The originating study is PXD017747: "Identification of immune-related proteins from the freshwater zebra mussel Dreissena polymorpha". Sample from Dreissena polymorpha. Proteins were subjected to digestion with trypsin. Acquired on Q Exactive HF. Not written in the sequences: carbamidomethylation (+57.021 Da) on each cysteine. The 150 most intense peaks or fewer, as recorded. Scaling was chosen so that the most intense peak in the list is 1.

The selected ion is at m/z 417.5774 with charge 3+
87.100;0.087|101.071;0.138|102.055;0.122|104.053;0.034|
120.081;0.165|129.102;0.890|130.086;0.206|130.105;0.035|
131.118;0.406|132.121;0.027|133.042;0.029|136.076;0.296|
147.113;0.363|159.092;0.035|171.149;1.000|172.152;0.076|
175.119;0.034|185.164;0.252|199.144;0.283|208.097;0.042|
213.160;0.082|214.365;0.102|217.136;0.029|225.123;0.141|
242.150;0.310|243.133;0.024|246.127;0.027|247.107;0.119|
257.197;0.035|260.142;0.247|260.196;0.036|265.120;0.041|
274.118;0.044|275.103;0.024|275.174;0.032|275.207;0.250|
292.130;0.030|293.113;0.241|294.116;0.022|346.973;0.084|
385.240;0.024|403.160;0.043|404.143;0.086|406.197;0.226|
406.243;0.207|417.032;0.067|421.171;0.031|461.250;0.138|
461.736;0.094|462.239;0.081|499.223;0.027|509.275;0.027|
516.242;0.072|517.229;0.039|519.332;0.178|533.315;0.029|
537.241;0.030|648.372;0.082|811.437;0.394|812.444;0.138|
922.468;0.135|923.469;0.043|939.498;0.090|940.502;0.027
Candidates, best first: {"VVLQYEIMKK": "high"}
Modifications: none
Elemental formula: C58H99N13O15S
Precursor mass error: -0.0 ppm
Share of listed intensity explained: 81%
Protein match: Uncharacterized protein (DPMN_105039, A0A9D4K225)
Species: Dreissena polymorpha
Order not fixed by the main ion series: none
Peak assignments: Q immonium at 101.071 | E immonium at 102.055 | M immonium at 104.053 | y1-H2O at 129.102 | y1-NH3 at 130.086 | y1-H2O iso1 at 130.105 | Y immonium at 136.076 | y1 at 147.113 | a2 at 171.149 | a2 iso1 at 172.152 | VL-CO internal at 185.164 | b2 at 199.144 | VL internal at 213.160 | EI-H2O internal at 225.123 | LQ internal at 242.150 | EI internal at 243.133 | y2-H2O at 257.197 | MK internal at 260.142 | YE-CO internal at 265.120 | YE-H2O internal at 275.103 | y2 at 275.207 | QY internal at 292.130 | YE internal at 293.113 | YE internal iso1 at 294.116 | QYE-H2O internal at 403.160 | YEI internal at 406.197 | y3 at 406.243 | QYE internal at 421.171 | y7-H2O 2+ at 461.250 | y7-NH3 2+ at 461.736 | y7-NH3 2+ iso1 at 462.239 | y4 at 519.332 | YEIM internal at 537.241 | y5 at 648.372 | y6 at 811.437 | y6 iso1 at 812.444 | y7-NH3 at 922.468 | y7-NH3 iso1 at 923.469 | y7 at 939.498 | y7 iso1 at 940.502